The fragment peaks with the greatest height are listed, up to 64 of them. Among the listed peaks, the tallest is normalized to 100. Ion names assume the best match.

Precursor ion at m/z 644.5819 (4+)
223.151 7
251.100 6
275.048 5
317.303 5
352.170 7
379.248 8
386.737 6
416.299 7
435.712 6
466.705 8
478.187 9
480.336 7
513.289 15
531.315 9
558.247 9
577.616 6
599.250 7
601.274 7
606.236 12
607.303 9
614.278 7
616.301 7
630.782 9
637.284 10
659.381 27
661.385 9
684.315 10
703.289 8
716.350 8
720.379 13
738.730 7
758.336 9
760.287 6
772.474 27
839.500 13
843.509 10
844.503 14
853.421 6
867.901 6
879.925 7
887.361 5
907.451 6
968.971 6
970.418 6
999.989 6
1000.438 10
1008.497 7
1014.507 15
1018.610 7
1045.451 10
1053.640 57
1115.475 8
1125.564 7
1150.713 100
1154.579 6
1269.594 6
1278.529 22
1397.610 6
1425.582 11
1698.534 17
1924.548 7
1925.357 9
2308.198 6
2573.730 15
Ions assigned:
- 386.74: y6++
- 416.30: y3+
- 531.32: y4+
- 558.25: b9++
- 630.78: b10-H2O++
- 659.38: y5+
- 772.47: y6+
- 843.51: y7+
- 887.36: b7+
- 1000.44: b8+
- 1053.64: y9+
- 1115.48: b9+
- 1150.71: y10+
- 1278.53: b10+
Ranked matches: {"FSEAEHWLDYFPPLAIQDLKR": "secure, 99%"}
Chemical formula: C122H175N29O33
Mass error: +3.0 ppm
Share of listed intensity explained: 42%
Bonds covered: 11 of 20
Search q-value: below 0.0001
Protein: Leucine--tRNA ligase, cytoplasmic (LARS1, Q9P2J5)
Residues: 174-194
Taxon: Homo sapiens
Precursor neutral mass: 2574.298 Da
Order not fixed by the main ion series: F1-W7, P13-L14, L19-R21

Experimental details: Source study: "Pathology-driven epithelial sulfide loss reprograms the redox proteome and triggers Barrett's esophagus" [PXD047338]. The sample was obtained from Homo sapiens. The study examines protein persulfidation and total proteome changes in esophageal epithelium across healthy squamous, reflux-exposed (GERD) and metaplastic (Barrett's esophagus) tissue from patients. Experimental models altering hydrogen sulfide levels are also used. The sample: material: esophageal biopsy. The digest was prepared with trypsin. Instrument for these spectra: timsTOF Pro 2.